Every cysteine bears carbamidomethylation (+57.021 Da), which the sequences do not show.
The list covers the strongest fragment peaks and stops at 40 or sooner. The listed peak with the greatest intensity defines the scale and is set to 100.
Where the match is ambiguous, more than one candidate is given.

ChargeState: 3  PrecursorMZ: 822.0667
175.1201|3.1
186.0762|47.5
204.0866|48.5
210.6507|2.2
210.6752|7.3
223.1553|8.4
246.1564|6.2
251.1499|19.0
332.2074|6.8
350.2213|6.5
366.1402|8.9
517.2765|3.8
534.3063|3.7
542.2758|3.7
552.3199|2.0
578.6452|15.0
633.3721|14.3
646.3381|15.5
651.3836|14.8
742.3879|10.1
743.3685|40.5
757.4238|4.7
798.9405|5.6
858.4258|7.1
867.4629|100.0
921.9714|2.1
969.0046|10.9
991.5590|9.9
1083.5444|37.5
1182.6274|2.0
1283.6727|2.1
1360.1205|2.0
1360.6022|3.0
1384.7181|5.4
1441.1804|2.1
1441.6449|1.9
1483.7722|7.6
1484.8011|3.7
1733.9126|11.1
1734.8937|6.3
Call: HLVTTVPKDPEAAEAR + O-linked sugar of composition HexNAc2Hex2 (+730.264 Da) (site open)
Confidence: probable, 90%
Other possibilities: none in contention
Marked peaks:
175.1201	y1
186.0762	HexNAc-H2O oxonium
204.0866	HexNAc oxonium
223.1553	a2
246.1564	y2
251.1499	b2
332.2074	b3-H2O
350.2213	b3
366.1402	HexHexNAc oxonium
517.2765	y5
534.3063	b5-H2O
542.2758	y10²⁺
552.3199	b5
578.6452	Y0³⁺
633.3721	b6-H2O
646.3381	Y1³⁺
651.3836	b6
742.3879	y14²⁺
743.3685	y7
798.9405	y15²⁺
867.4629	Y0²⁺
969.0046	Y1²⁺
991.5590	b9
1083.5444	y10
1182.6274	y11
1283.6727	y12
1384.7181	y13
1483.7722	y14
1733.9126	Y0

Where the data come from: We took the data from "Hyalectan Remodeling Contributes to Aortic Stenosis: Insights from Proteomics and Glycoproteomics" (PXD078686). The specimen is from Homo sapiens. The sample: material: aortic valve leaflet; extract: 4 M guanidine hydrochloride extract (core matrisome), deglycosylated. Proteins were cut into peptides with trypsin. Instrument = Q Exactive HF; fragmentation = HCD.